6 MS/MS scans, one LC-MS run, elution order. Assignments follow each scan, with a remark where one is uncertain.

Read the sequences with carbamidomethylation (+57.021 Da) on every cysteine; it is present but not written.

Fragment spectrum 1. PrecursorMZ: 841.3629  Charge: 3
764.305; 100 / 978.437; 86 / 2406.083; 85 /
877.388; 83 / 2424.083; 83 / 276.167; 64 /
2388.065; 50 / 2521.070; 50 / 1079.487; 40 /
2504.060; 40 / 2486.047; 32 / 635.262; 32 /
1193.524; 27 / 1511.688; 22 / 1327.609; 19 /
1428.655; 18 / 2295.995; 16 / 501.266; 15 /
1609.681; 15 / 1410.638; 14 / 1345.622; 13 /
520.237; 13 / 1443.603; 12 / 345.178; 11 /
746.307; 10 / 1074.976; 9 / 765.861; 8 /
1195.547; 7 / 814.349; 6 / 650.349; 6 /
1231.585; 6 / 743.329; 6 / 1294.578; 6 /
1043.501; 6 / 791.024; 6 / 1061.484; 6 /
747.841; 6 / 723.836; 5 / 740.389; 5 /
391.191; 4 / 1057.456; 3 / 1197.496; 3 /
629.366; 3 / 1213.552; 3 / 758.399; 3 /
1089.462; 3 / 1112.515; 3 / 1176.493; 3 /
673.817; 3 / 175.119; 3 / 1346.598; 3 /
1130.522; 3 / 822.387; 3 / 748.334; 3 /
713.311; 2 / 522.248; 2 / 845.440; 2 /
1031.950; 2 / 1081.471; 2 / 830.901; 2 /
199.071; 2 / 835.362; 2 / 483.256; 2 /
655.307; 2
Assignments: y1 +R = 175.12, y2 +T = 276.17, y3 +D = 391.19, y4 +E = 520.24, y5 +D = 635.26, y6 +E = 764.31, y7 +I = 877.39, y8 +T = 978.44, y9 +T = 1079.49, y10 +N = 1193.52, y11 +T = 1294.58, y19(2+) = 1089.46, y21(2+) +TD = 1197.50, b3 +KTD = 345.18, b5 +GV = 501.27, b6 +K = 629.37, b7 +E = 758.40, b8 +S = 845.44, b13 = 1443.60, y6-18 = 746.31, y9-18 = 1061.48, y10-17 = 1176.49, y21-98 = 2296.00, b5-18 = 483.26, b7-18 = 740.39, b10-98 = 1043.50, b10-98(2+) = 522.25, b11-98 = 1130.52, b12-98 = 1231.59, b13-98 = 1345.62, b14-98(2+) = 723.84, b15-18(2+) = 814.35, b16-98(2+) = 830.90, b19-18(2+) = 1057.46, b20-98(2+) = 1074.98, p-18(3+) = 835.36
Best candidate: KTDGVKESS(+79.97)ESTNTTIEDEDTR, probability 0.85; else KTDGVKES(+79.97)SESTNTTIEDEDTR, probability 0.10
PTMs: phosphorylation on S9
Precursor neutral mass: 2521.067 Da

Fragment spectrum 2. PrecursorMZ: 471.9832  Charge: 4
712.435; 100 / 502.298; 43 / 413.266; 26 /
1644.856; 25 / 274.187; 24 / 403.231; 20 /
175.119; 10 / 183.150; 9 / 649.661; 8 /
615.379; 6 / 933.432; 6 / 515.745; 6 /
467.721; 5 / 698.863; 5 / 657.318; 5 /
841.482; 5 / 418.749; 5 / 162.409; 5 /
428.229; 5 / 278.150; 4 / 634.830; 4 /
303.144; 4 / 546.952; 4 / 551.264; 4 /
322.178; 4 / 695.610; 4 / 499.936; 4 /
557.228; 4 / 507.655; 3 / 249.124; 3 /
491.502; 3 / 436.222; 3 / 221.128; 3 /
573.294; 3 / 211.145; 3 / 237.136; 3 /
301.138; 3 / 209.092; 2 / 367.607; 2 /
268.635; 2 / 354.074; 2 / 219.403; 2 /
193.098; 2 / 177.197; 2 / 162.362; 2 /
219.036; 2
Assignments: y1 +R = 175.12, y2 +V = 274.19, y3 +E = 403.23, y4 +V = 502.30, y5 +I = 615.38, y6 +P = 712.44, y7 +E = 841.48, y11-98(2+) = 634.83, y14-98 = 1644.86, p-17(4+) = 467.72, internal PI-28 = 183.15, internal PI = 211.15, internal FT-28 = 221.13, internal FT = 249.12
Best candidate: AAFTKDDS(+79.97)KEPIVEVR, probability 0.95
PTMs: phosphorylation on S8
Precursor neutral mass: 1883.904 Da

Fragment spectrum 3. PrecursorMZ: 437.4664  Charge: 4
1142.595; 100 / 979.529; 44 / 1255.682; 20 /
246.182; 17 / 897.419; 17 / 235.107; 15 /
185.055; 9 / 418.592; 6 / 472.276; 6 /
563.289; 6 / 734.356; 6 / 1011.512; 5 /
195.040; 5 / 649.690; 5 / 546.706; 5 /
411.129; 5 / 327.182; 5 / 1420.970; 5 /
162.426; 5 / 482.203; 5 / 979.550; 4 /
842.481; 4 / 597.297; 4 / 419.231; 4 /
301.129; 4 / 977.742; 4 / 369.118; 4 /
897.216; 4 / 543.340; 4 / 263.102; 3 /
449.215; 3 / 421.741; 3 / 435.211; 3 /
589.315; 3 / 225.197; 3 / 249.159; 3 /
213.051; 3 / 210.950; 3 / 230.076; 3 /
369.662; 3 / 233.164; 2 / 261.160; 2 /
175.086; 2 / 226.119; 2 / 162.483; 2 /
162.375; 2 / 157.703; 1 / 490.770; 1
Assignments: y2 +VK = 246.18, y4 +PE = 472.28, y7 +DRV = 842.48, y7(2+) = 421.74, y8 +H = 979.53, y8(3+) = 327.18, y9 +Y = 1142.60, y10 +I = 1255.68, y10(3+) = 419.23, b2 +DN = 230.08, y9-17(2+) = 563.29, b2-17 = 213.05, internal FI-28 = 233.16, internal DF-28 = 235.11, internal FI = 261.16, internal DF = 263.10, internal YH = 301.13
Best candidate: DNDFIYHDRVPEVK, probability 0.99
PTMs: none
Precursor neutral mass: 1745.836 Da

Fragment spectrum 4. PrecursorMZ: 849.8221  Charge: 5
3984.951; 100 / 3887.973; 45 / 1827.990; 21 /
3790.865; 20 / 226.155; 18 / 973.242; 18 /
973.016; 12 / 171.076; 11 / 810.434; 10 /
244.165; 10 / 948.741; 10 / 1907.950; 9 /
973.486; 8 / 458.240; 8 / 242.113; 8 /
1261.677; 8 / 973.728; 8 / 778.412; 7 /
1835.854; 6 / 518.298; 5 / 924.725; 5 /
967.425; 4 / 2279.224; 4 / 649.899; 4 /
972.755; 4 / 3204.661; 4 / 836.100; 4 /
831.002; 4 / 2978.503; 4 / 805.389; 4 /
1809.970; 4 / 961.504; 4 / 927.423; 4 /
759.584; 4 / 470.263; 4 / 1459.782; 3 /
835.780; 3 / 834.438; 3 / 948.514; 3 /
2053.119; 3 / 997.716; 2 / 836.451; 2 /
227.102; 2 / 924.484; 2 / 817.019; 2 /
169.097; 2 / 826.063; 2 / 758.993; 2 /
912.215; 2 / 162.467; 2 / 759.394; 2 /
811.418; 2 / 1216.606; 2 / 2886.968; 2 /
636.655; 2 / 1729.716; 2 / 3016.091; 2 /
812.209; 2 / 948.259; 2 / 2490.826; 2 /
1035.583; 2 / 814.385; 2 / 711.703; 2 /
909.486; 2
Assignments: y2 +PK = 244.17, y4 +PE = 470.26, y8 = 810.43, y10 +PK = 1035.58, y10(2+) = 518.30, y12 +PE = 1261.68, y14 +PT = 1459.78, y18 = 1827.99, y20 +PK = 2053.12, y22 +PE = 2279.22, y24(3+) +PE = 835.78, y27(3+) +PVT(+79.97) = 961.50, y30 +PKP = 3204.66, y38(5+) = 812.21, y2-18 = 226.16, y18-18 = 1809.97, y37-98 = 3887.97, b2-18 = 171.08, b3-18 = 242.11, b38-17 = 3984.95, internal AP = 169.10, internal PE = 227.10
Best candidate: STAPPPPS(+79.97)PEPKPPVT(+79.97)PEPEPKPAVTPTPEPKPAATPEPK, probability 0.25; else S(+79.97)TAPPPPSPEPKPPVT(+79.97)PEPEPKPAVTPTPEPKPAATPEPK, probability 0.25; else S(+79.97)TAPPPPS(+79.97)PEPKPPVTPEPEPKPAVTPTPEPKPAATPEPK, probability 0.15; else ST(+79.97)APPPPSPEPKPPVT(+79.97)PEPEPKPAVTPTPEPKPAATPEPK, probability 0.10
Precursor neutral mass: 4244.074 Da

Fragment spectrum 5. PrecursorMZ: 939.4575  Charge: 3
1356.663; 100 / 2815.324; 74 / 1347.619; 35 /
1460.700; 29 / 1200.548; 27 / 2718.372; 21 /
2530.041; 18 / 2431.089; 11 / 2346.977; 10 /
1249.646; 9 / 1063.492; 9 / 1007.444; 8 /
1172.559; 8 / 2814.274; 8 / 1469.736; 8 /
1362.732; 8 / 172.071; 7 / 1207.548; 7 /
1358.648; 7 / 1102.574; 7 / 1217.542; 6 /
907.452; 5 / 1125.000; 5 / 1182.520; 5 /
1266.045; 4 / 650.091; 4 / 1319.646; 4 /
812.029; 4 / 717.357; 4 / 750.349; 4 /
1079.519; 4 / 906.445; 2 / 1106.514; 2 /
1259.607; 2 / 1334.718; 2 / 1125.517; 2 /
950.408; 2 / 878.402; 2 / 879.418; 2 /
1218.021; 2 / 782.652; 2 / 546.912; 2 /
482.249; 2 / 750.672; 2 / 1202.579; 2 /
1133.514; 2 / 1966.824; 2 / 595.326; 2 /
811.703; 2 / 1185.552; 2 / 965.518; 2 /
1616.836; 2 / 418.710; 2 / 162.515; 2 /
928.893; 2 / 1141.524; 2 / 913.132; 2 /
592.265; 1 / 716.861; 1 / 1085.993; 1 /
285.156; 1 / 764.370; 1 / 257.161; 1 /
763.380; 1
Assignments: y14 = 1202.58, y15 +G = 1259.61, y16 +P = 1356.66, y17 +I = 1469.74, b7 = 950.41, b8 +L = 1063.49, b9 +H = 1200.55, b10 +F = 1347.62, b11 +I = 1460.70, y2-17 = 257.16, y14-17 = 1185.55, b4-98 = 482.25, b5-98 = 595.33, b8-98 = 965.52, b9-98 = 1102.57, b9-17(2+) = 592.27, b10-98 = 1249.65, b11-98 = 1362.73, a9 = 1172.56, internal GGG = 172.07, internal QGV = 285.16
Best candidate: RQNT(+79.97)IEQLHFIPGGGGSGGVASNQGVR, probability 0.90
PTMs: phosphorylation on T4
Precursor neutral mass: 2815.351 Da

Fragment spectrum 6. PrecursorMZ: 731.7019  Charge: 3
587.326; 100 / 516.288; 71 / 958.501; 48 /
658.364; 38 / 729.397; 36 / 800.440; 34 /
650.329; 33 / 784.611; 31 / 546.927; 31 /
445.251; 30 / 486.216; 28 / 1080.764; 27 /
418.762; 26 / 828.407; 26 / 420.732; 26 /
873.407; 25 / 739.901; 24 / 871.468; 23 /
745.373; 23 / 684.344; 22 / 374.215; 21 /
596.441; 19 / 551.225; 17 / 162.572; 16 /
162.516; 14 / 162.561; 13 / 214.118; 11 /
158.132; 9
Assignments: y4 = 374.22, y5 +A = 445.25, y6 +A = 516.29, y7 +A = 587.33, y8 +A = 658.36, y9 +A = 729.40, y10 +A = 800.44, y11 +A = 871.47, y12 +S = 958.50, b8 = 745.37, y18-98(2+) = 739.90, b5-18 = 486.22, internal AAA = 214.12
Best candidate: DSTSLLGAIS(+79.97)PLSAAAAAAAAAGR, probability 0.85
PTMs: phosphorylation on S10
Precursor neutral mass: 2192.084 Da

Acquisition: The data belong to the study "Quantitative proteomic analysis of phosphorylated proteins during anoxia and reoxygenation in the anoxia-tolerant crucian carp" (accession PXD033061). Sample species: Carassius carassius. Sample conditions: material: brain; extract: phosphopeptides (TiO2 enrichment). The enzyme used for digestion was trypsin. Instrument of acquisition: Q Exactive.